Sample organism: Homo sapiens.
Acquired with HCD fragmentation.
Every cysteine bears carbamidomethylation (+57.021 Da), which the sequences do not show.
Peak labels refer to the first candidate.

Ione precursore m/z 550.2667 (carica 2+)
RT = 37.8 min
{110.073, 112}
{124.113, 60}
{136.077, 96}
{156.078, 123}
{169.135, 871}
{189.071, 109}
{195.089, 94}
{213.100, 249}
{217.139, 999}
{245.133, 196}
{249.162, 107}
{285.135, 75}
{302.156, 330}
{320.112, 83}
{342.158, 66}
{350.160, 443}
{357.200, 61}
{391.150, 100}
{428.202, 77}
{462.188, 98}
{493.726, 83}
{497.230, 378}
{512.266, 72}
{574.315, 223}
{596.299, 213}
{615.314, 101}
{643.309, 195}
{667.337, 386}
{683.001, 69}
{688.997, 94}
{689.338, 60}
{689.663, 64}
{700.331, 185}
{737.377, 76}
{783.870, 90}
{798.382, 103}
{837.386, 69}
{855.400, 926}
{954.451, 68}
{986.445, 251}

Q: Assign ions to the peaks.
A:
ion	m/z
immonium H	110.07
y1	156.08
int(MG)	189.07
y2-H2O	195.09
y2	213.10
a2	217.14
b2	245.13
int(FH)	285.14
b3	302.16
int(MGM)	320.11
int(FHG)	342.16
y3	350.16
int(MGMA)	391.15
y8++	428.20
y9++	493.73
y4	497.23
y5	596.30
y6	667.34
y7	798.38
y8	855.40
y9	986.45

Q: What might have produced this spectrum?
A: IMGMAVFHGH
Confidence: 99%